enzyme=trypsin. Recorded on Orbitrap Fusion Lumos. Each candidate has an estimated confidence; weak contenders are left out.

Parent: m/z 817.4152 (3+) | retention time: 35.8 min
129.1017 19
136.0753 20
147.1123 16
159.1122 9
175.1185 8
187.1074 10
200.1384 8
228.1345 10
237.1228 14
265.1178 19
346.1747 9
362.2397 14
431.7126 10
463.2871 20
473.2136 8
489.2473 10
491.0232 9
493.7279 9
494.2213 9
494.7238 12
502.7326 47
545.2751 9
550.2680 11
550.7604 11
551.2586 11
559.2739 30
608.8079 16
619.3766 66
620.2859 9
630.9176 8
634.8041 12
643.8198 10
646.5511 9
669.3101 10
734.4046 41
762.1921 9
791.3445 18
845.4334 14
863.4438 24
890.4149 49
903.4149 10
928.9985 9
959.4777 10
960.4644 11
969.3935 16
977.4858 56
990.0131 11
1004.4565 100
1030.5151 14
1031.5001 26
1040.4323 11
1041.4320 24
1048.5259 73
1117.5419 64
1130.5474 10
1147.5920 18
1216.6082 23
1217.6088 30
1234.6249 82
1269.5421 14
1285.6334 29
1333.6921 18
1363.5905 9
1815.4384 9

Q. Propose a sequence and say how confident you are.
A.
1. TYAHFNGVNLVSVANEN(+0.98)GVTSKK | 99%

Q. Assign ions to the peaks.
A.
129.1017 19 y1-H2O
136.0753 20 immonium Y
147.1123 16 y1
159.1122 9 internal VS-CO
175.1185 8 ?
187.1074 10 internal VS
200.1384 8 internal NL-CO
228.1345 10 internal NL
237.1228 14 a2
265.1178 19 b2
346.1747 9 ?
362.2397 14 y3
431.7126 10 ?
463.2871 20 y4
473.2136 8 b4
489.2473 10 y9^2
491.0232 9 ?
493.7279 9 b9-H2O^2
494.2213 9 b9-NH3^2
494.7238 12 ?
502.7326 47 b9^2
545.2751 9 ?
550.2680 11 b10-H2O^2
550.7604 11 b10-NH3^2
551.2586 11 b10-NH3^2 isotope
559.2739 30 b10^2
608.8079 16 b11^2
619.3766 66 y6
620.2859 9 b5
630.9176 8 ?
634.8041 12 ?
643.8198 10 ?
646.5511 9 ?
669.3101 10 ?
734.4046 41 y7
762.1921 9 ?
791.3445 18 b7
845.4334 14 y8-H2O
863.4438 24 y8
890.4149 49 b8
903.4149 10 ?
928.9985 9 ?
959.4777 10 y9-H2O
960.4644 11 y9-NH3
969.3935 16 ?
977.4858 56 y9
990.0131 11 ?
1004.4565 100 b9
1030.5151 14 y10-H2O
1031.5001 26 y10-NH3
1040.4323 11 ?
1041.4320 24 ?
1048.5259 73 y10
1117.5419 64 b10
1130.5474 10 ?
1147.5920 18 y11
1216.6082 23 b11
1217.6088 30 y12-NH3
1234.6249 82 y12
1269.5421 14 ?
1285.6334 29 b12-H2O
1333.6921 18 y13
1363.5905 9 ?
1815.4384 9 ?

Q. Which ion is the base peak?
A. m/z 1004.4565 = b9; the first 9 residues (TYAHFNGVN), charge 1+.

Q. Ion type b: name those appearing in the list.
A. b2, b4, b5, b7, b8, b9, b10 and b11.

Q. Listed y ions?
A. y1, y3, y4, y6, y7, y8, y9, y10, y11, y12 and y13.